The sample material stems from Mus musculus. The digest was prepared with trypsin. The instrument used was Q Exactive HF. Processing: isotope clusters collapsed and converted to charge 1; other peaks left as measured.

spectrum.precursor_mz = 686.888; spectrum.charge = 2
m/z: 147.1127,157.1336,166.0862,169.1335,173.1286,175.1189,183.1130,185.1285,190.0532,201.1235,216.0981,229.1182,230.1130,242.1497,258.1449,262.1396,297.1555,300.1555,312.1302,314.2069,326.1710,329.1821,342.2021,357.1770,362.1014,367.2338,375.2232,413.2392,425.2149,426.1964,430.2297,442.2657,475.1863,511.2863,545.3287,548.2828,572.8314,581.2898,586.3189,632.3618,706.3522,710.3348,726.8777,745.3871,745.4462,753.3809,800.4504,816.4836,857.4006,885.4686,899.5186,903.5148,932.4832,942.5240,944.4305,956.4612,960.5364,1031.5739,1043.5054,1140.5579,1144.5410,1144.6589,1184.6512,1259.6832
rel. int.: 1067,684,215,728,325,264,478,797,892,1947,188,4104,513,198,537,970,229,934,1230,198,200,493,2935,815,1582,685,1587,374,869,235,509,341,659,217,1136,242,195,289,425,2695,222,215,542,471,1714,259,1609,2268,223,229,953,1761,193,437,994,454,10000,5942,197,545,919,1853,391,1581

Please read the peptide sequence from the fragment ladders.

Charge 2+ and m/z 686.888 put the neutral mass of the precursor at 1371.761 Da.

y ladder as read from the C-terminus, with water plus a proton (19.018) as the base:
y1 147.1127: +128.0949 = K
y2 262.1396: +115.0269 = D
y3 375.2232: +113.0836 = L/I
y5 545.3287: +170.1055 = possibly A + V, or G + L/I
y6 632.3618: +87.0331 = S
y7 745.4462: +113.0844 = L/I
y8 816.4836: +71.0374 = A
y9 903.5148: +87.0312 = S
y10 960.5364: +57.0216 = G
y11 1031.5739: +71.0375 = A
y12 1144.6589: +113.0850 = L/I
y13 1259.6832: +115.0243 = D
From the last y ion up to MH+: 113.09 = L/I

Series: b; read from: N-terminus; start: a proton (1.007):
b2 229.1182: +228.1109 = possibly D + L/I, or E + V, or M + P
b3 342.2021: +113.0839 = L/I
b4 413.2392: +71.0371 = A
b? 885.4686: +472.2294 = residues left unassigned

b 885.4686 plus y 545.3287 differs from the neutral mass plus two protons by 57.02 = G
b 885.4686 plus y 375.2232 differs from the neutral mass plus two protons by 113.08 = L/I

Match: IDLAGSALSGILDK, calculated mass 1371.761 Da. The masses do not tell L from I, so that choice is not read from the ladders.

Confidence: 99%
Ion assignments: 147.1127 (y1) | 262.1396 (y2) | 375.2232 (y3) | 545.3287 (y5) | 632.3618 (y6) | 745.4462 (y7) | 816.4836 (y8) | 903.5148 (y9) | 960.5364 (y10) | 1031.5739 (y11) | 1144.6589 (y12) | 572.8314 (y12^2+) | 1259.6832 (y13) | 229.1182 (b2) | 342.2021 (b3) | 413.2392 (b4) | 885.4686 (b10) | 942.5240 (y10-H2O) | 201.1235 (a2) | 314.2069 (a3) | 157.1336 (internal-LA-CO) | 185.1285 (internal-LA) | 216.0981 (internal-AGS) | 242.1497 (internal-LAG) | 258.1449 (internal-LSG) | 300.1555 (internal-DLA) | 329.1821 (internal-LAGS) | 357.1770 (internal-DLAG)